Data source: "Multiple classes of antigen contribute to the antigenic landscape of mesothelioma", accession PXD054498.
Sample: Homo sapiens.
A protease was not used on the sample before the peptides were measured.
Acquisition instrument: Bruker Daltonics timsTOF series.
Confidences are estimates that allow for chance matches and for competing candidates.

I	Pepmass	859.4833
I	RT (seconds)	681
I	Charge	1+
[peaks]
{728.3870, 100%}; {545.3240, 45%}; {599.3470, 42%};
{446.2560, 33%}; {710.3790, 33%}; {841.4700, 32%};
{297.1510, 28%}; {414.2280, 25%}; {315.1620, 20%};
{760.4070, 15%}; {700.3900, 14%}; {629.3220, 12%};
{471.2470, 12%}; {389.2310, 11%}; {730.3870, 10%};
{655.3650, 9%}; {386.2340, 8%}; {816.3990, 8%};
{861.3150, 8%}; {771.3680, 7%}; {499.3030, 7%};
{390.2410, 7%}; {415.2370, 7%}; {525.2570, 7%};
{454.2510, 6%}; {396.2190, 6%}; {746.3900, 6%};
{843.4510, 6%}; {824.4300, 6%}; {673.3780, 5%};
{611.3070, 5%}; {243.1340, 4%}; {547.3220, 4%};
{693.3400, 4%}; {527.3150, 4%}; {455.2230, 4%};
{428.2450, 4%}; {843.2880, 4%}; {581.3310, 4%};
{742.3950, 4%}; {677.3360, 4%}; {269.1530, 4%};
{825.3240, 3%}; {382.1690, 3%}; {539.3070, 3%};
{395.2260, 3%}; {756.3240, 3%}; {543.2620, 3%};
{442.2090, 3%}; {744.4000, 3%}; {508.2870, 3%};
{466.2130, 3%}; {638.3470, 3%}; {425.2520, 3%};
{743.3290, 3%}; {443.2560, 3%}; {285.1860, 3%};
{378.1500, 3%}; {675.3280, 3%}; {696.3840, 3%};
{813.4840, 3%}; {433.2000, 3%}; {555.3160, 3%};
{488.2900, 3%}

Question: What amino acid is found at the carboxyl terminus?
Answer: Leucine or isoleucine [L/I].

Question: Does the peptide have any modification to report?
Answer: No, nothing to report.

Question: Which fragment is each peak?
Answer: 243.1340 y2-H2O, 285.1860 internal-VGK, 315.1620 b3, 386.2340 a4, 389.2310 y3, 396.2190 b4-H2O, 414.2280 b4, 415.2370 b4 13C, 428.2450 y4-H2O, 443.2560 a5, 446.2560 y4, 471.2470 b5, 527.3150 y5-H2O, 545.3240 y5, 581.3310 b6-H2O, 599.3470 b6, 655.3650 y6-H2O, 673.3780 y6, 700.3900 a7, 710.3790 b7-H2O, 728.3870 b7, 742.3950 y7-H2O, 760.4070 y7, 841.4700 precursor-H2O

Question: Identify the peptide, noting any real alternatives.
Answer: VSQVGKEL - 99%

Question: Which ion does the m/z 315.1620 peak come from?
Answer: That peak, m/z 315.1620, is b3: the first 3 residues (VSQ), charge 1+.

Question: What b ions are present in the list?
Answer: b3, b4, b5, b6 and b7.